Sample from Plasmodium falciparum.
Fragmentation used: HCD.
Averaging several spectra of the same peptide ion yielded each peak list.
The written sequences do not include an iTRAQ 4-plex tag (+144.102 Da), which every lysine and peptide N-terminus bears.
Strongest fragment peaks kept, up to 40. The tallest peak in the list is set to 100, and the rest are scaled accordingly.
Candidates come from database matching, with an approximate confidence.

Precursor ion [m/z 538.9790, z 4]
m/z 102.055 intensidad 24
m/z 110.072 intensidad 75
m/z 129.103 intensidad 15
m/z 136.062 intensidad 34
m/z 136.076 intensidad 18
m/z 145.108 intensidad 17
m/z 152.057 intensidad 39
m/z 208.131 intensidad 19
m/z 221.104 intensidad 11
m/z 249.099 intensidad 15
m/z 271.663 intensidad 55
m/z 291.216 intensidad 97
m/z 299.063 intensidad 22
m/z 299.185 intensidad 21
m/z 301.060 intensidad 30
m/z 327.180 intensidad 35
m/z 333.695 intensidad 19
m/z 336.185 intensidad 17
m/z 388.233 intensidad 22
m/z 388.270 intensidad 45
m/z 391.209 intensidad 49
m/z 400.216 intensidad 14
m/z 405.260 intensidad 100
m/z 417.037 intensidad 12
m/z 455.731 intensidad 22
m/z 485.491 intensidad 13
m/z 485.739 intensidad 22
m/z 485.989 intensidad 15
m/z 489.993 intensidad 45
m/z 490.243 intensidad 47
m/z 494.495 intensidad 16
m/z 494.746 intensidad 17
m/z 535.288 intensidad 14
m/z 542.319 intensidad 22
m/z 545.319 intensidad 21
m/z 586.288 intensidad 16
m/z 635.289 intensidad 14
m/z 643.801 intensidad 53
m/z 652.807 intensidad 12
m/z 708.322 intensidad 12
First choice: NRIS(+79.97)S(+79.97)DEFNDEHNK
Certainty: 0.99
Modified residues: phosphorylation on S4 and phosphorylation on S5
Chemical formula: C77[13C]6H131N25[15N]2O36P2
Calculated mass: 2151.8867 Da
Explained intensity: 43%
Bond coverage: 5 of 13
Residues whose order the peaks leave open: N1-R2, I3-D10
Peak annotations:
102.06  imm E
110.07  imm H
145.11  intact tag
208.13  b2++
271.66  y3++
291.22  y1+
299.19  b4-H3PO4++
327.18  y4-H2O++
336.19  y4++
388.23  y2-NH3+
405.26  y2+
542.32  y3+